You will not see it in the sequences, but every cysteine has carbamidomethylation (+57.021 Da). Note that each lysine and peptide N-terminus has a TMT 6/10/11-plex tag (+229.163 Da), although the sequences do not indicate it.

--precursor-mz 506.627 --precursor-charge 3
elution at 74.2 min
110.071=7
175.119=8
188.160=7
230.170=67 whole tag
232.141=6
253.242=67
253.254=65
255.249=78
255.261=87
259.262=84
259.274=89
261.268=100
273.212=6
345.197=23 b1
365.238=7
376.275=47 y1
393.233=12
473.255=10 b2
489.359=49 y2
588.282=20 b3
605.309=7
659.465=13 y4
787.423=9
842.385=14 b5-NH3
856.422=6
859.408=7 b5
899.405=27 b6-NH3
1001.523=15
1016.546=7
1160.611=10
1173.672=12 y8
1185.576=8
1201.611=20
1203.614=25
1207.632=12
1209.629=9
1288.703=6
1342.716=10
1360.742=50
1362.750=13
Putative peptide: DQDRDGILK (confidence 99%)
Modifications: only the fixed ones
Molecular formula: C59[13C]8H114N16[15N]2O21
Monoisotopic mass: 1516.8615 Da
Intensity explained: 26%
Bond coverage: 6 of 8
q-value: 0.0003

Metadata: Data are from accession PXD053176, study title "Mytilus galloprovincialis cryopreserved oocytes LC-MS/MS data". The sample derives from Mytilus galloprovincialis. Recorded for this sample: material: oocytes; multiplexed conditions: seawater control, DMSO 1.5 M, ethylene glycol 1.5 M, each cryoprotectant with flash freezing or monitored slow freezing; fraction: 3. Enzyme used for proteolysis: trypsin. The measurements were made on LTQ Orbitrap Elite.